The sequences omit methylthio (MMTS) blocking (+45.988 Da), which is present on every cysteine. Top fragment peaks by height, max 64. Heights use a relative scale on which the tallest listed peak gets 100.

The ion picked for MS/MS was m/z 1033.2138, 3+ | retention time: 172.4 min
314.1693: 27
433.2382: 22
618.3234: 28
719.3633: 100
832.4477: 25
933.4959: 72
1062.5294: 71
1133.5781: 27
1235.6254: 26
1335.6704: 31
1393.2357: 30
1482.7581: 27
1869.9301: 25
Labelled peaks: 433.2382 = y4; 618.3234 = y6 +NA; 719.3633 = y7 +T; 832.4477 = y8 +I; 933.4959 = y9 +T; 1062.5294 = y10 +E; 1133.5781 = y11 +A; 1335.6704 = y13 +TT; 1869.9301 = y18; 314.1693 = b3 +VVD
Matches:
1. VVDPETTLFLIASKTFTTAETITNANTAK (confidence 90%)
Mass error: -1.1 ppm
Intensity explained: 84%
Bonds covered: 10 of 28
From protein: Glucose-6-phosphate isomerase (PGI1, P12709)
Residues: 206-234
Organism: Saccharomyces cerevisiae
Measured neutral mass: 3096.620 Da

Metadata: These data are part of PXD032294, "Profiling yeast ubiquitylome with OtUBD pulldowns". The sample under study is from Saccharomyces cerevisiae. Sample details: material: whole cell lysate, affinity pulldown eluate; medium: YPD; time: mid-exponential phase. The proteins underwent trypsin digestion. Data acquired on Q Exactive.